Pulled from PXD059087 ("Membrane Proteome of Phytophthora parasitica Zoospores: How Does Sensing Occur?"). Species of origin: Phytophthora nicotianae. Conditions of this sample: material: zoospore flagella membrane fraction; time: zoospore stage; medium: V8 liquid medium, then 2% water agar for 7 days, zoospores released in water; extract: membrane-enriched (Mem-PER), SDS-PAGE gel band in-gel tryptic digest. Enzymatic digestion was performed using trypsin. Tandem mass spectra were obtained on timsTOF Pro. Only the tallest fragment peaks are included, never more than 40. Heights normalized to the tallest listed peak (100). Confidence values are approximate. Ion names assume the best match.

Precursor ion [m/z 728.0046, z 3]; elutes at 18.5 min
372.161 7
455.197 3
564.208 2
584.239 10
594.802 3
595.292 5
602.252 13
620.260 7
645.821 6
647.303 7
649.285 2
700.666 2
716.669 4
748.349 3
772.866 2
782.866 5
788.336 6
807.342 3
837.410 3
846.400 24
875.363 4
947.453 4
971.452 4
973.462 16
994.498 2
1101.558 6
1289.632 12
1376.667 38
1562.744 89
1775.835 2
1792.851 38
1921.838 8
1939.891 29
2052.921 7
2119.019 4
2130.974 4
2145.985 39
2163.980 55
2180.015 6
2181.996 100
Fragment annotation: b3-H2O = 372.161; y10++ = 594.802; b5-H2O = 602.252; b5 = 620.260; y5 = 649.285; y6 = 748.349; y13-H2O++ = 772.866; b6-H2O = 788.336; y14++ = 846.400; b7-H2O = 875.363; y8 = 973.462; y9 = 1101.558; y11 = 1289.632; y12 = 1376.667; y13 = 1562.744; y15-NH3 = 1775.835; y15 = 1792.851; y16-H2O = 1921.838; y16 = 1939.891; y17 = 2052.921; precursor = 2181.996
Peptide candidates: {"ELM[+15.9949]TEWSTSKPQVTDEER": "confident, 99%"}
Calculated mass: 2180.9896 Da
Mass error: +1.1 ppm
Cleavages seen: 12 of 17
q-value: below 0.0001
Measured neutral mass: 2180.992 Da